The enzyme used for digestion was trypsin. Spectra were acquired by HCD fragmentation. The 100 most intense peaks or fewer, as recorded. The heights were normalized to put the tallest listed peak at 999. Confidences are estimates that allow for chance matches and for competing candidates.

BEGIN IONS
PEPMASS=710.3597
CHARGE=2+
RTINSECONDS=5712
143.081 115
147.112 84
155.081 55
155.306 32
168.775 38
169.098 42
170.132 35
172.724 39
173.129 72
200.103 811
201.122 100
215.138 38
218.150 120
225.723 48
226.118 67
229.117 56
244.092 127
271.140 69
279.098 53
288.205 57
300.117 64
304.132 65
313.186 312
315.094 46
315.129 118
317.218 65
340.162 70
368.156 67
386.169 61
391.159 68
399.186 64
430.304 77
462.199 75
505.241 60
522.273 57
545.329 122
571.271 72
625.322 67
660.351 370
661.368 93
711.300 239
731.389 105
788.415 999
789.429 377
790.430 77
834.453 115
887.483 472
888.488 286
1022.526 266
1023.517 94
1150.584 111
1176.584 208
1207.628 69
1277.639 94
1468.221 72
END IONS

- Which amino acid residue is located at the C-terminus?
  Lysine, symbol K.

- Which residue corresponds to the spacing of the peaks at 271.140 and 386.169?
  That is a gap of 115.029, so it matches aspartate (D) (residue mass 115.027).

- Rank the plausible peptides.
  - AAGADFVGADDLVAK	0.99

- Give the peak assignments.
  y8 at 788.415 | b3 at 200.103 | y9 at 887.483 | y6 at 660.351 | y9 iso1 at 888.488 | int. GAD at 244.092 | y5 at 545.329 | y2 at 218.150 | int. AGAD at 315.129 | b2 at 143.081 | y7 at 731.389 | y2-17 at 201.122 | y13 at 1277.639 | y1 at 147.112 | y4 at 430.304 | b4 at 271.140 | int. GADF at 391.159 | b5-18 at 368.156 | y3 at 317.218 | b5 at 386.169 | int. DL at 229.117

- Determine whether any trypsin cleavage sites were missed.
  No site was missed.